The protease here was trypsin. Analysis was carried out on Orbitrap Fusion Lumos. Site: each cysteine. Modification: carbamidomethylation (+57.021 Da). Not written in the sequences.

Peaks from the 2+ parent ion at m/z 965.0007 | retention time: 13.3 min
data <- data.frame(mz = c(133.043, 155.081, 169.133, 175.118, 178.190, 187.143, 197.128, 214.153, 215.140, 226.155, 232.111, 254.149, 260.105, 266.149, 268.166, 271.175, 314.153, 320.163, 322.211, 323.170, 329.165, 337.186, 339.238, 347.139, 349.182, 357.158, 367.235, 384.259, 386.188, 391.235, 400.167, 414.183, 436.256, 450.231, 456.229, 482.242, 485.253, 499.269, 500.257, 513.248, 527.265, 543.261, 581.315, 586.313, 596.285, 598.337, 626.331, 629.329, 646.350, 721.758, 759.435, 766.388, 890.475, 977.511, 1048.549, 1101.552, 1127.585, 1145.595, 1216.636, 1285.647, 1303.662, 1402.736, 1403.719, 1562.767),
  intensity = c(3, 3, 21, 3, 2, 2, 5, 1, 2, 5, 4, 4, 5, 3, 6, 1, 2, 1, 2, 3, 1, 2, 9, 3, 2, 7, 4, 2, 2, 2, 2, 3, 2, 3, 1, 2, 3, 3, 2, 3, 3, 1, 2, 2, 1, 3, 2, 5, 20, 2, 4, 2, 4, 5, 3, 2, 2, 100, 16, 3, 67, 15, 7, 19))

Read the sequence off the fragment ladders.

The precursor sits at m/z 965.0007 with charge 2+, so the neutral mass is 1927.987 Da.

From a start of water plus a proton (19.018), the y ions read from the C-terminal end:
y1 175.118: +156.100 = R
y3 349.182: +174.064 = maybe S + S
y4 450.231: +101.049 = T
y6 646.350: +196.119 = a gap that fits P + V (order open)
y7 759.435: +113.085 = L/I
y8 890.475: +131.040 = M
y9 977.511: +87.036 = S
y10 1048.549: +71.038 = A
y11 1145.595: +97.046 = P
y12 1216.636: +71.041 = A
y13 1303.662: +87.026 = S
y14 1402.736: +99.074 = V
y15 1562.767: +160.031 = C(+57.02)
Remaining mass between the last y ion and MH+: 366.23 = an open gap

b series, N-terminal residue first, counted from a proton (1.007):
b? 268.166: +267.159 = an open gap
b? 367.235: +99.069 = V
b? 527.265: +160.030 = C(+57.02)
b? 626.331: +99.066 = V

That gives [267.159]VCVSAPASML[196.119]T[174.064]R; these steps do not settle the rest. L is written for L/I.

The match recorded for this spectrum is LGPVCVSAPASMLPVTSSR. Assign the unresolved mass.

- LGP: calculated 267.158, observed 267.159
- PV: calculated 196.121, observed 196.119
- SS: calculated 174.064, observed 174.064
Total: 1927.986 Da calculated, 1927.987 Da from the precursor.

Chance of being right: 99%
Labelled peaks: 133.04 is C(cam) immonium, 155.08 is internal GP, 169.13 is internal PV-CO, 175.12 is y1, 197.13 is internal PV, 232.11 is internal VC-CO, 254.15 is internal GPV, 260.11 is internal VC, 268.17 is b3, 339.24 is a4, 347.14 is internal CVS, 349.18 is y3, 357.16 is internal PVC, 367.24 is b4, 414.18 is internal GPVC, 450.23 is y4, 456.23 is internal PVCV, 499.27 is a5, 500.26 is internal PASML, 527.27 is b5, 543.26 is internal PVCVS, 598.34 is a6, 626.33 is b6, 629.33 is y6-NH3, 646.35 is y6, 759.44 is y7, 766.39 is b8-H2O, 890.48 is y8, 977.51 is y9, 1048.55 is y10, 1127.59 is y11-H2O, 1145.60 is y11, 1216.64 is y12, 1285.65 is y13-H2O, 1303.66 is y13, 1402.74 is y14, 1562.77 is y15